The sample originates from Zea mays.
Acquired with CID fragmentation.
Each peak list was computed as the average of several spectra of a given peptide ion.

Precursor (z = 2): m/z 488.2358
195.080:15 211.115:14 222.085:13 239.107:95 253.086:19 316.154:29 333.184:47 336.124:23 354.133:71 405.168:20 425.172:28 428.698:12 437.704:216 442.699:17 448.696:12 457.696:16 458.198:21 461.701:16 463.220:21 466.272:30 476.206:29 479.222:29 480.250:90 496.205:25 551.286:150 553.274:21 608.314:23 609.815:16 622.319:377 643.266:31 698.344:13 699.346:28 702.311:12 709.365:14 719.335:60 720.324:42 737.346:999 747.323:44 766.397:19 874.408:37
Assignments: 333.184 -> y(3) +ASR | 480.250 -> y(4) +F | 551.286 -> y(5) +A | 622.319 -> y(6) +A | 737.346 -> y(7) +D | 874.408 -> y(8) +H | 437.704 -> y(8)++ | 239.107 -> b(2) +TH | 354.133 -> b(3) +D | 425.172 -> b(4) +A | 496.205 -> b(5) +A | 643.266 -> b(6) +F | 316.154 -> y(3)-NH3 | 463.220 -> y(4)-NH3 | 719.335 -> y(7)-H2O | 720.324 -> y(7)-NH3 | 428.698 -> y(8)-H2O++ | 336.124 -> b(3)-H2O | 211.115 -> a(2) | 479.222 -> precursor-H2O++ | 253.086 -> internal HD | 405.168 -> internal DAAF
Best candidate: THDAAFASR
How sure: confident, 99%
PTMs: none
Formula: C41H62N14O14
Monoisotopic mass: 974.4570 Da
Matched intensity: 87%
Stretches of unproven order: A7-R9